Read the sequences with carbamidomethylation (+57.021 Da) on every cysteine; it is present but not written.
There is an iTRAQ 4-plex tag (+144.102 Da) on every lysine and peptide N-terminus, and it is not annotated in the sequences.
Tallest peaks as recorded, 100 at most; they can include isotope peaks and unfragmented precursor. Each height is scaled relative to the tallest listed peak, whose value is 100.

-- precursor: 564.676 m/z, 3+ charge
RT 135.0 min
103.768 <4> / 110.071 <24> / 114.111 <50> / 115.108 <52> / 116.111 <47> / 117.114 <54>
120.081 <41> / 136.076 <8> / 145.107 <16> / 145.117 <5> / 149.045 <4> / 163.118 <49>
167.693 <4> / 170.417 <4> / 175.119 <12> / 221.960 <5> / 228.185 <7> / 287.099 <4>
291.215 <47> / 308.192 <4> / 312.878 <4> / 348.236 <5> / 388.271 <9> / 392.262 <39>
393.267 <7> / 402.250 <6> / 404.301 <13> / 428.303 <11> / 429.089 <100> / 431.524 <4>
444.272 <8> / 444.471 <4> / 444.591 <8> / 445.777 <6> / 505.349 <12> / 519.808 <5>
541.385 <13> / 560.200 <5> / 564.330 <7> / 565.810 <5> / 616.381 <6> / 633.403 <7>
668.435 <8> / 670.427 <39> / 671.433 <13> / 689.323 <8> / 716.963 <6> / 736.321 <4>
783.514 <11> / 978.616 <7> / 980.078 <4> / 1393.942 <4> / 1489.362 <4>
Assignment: VLALELFEQITK (99%)
Explained intensity: 54%; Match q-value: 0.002; Protein match: Interferon-induced, double-stranded RNA-activated protein kinase (EIF2AK2, P19525); Residues whose order the peaks leave open: V1-A3, F7-E8
Assigned peaks: 117.114 [reporter ion], 115.108 [reporter ion], 114.111 [reporter ion], 116.111 [reporter ion], 291.215 [y1+], 120.081 [imm. F], 670.427 [b5+], 392.262 [y2+], 671.433 [b5+ 13C], 541.385 [b4+], 505.349 [y3+], 783.514 [b6+], 428.303 [b3+], 633.403 [y4+], 393.267 [y2+ 13C], 616.381 [y4-NH3+]

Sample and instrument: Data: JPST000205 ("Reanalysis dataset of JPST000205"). organism=Homo sapiens. iTRAQ 4-plex labelled peptides from HCT116 clones, SCX fractionation, reversed-phase LC-MS/MS on LTQ Orbitrap Velos with HCD (and CID) fragmentation. Sample details: strain: HCT116; material: cells; health: colorectal cancer; itraq mix: metastatic clone (116, 117) vs non-metastatic parent clone (114, 115). Proteins were cut into peptides with trypsin. The measurements were made on LTQ Orbitrap Velos.